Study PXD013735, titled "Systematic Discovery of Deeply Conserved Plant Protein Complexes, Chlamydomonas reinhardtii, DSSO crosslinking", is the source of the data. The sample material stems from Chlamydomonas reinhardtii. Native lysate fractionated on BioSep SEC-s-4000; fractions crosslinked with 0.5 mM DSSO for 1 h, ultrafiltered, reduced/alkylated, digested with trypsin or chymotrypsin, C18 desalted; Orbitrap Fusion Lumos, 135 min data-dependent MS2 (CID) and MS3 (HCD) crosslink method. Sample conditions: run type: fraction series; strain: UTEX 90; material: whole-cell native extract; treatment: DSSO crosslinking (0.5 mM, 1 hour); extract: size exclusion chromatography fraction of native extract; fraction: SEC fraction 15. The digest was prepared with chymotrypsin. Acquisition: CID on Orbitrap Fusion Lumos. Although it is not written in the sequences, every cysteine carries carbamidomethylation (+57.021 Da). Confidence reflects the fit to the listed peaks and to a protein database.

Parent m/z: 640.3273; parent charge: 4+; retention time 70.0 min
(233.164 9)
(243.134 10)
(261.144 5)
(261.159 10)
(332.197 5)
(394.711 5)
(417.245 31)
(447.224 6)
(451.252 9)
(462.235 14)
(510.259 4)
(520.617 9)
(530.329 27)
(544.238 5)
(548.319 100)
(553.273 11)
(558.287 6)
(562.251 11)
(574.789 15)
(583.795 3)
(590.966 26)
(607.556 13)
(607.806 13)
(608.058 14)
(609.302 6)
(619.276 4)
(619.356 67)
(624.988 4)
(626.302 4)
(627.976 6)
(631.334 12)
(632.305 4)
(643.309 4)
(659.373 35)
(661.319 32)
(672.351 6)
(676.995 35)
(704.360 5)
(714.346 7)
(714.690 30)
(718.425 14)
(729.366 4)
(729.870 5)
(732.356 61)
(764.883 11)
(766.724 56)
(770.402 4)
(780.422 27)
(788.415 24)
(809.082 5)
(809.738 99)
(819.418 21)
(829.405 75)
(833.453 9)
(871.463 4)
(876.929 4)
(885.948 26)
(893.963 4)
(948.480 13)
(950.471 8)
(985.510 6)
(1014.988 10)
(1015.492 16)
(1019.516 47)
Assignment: VEAKSELEGTRADAAELEELREL [very likely, 90%]
Calculated monoisotopic mass: 2557.2871 Da; Cleavages seen: 10 of 22; Protein: Uncharacterized protein (CHLRE_06g278125v5, A0A2K3DNX1); Position in protein: 781-803; Measured neutral mass: 2557.280 Da; Order not shown by the fragments: V1-E8, G9-A14
Peak identities: 261.144 (y2 +EL); 417.245 (y3 +R); 530.329 (y4 +L); 659.373 (y5 +E); 788.415 (y6 +E); 394.711 (y6^2); 451.252 (y7^2 +L); 558.287 (y15^3); 729.366 (b14^2); 764.883 (b15^2 +A); 510.259 (b15^3); 829.405 (b16^2 +E); 553.273 (b16^3); 885.948 (b17^2 +L); 590.966 (b17^3); 950.471 (b18^2 +E); 1014.988 (b19^2 +E); 676.995 (b19^3); 714.690 (b20^3 +L); 766.724 (b21^3 +R); 809.738 (b22^3 +E); 243.134 (y2-H2O); 770.402 (y6-H2O); 729.870 (b14^2 M+1); 1015.492 (b19^2 M+1)